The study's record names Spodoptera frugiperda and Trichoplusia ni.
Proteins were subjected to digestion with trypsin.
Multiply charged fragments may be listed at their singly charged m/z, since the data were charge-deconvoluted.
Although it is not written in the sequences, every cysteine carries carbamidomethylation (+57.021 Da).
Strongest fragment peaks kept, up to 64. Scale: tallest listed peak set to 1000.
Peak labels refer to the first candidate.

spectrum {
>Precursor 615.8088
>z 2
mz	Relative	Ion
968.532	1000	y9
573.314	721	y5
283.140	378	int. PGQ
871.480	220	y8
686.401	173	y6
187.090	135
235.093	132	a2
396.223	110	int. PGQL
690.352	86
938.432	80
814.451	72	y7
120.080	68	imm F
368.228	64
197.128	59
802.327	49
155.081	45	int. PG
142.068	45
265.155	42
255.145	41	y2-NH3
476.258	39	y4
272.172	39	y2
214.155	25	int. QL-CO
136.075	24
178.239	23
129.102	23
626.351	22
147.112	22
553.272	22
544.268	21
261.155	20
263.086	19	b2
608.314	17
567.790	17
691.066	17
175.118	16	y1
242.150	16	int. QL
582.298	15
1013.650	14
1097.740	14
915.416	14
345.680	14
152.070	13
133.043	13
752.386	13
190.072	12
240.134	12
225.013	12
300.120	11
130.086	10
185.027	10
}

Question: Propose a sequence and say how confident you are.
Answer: MMPGQLPGFPR, probability 0.99

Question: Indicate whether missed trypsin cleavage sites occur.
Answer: None.

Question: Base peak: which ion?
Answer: mz=968.532; ion=y9; description=the last 9 residues (PGQLPGFPR), charge 1+

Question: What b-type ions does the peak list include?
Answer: b2.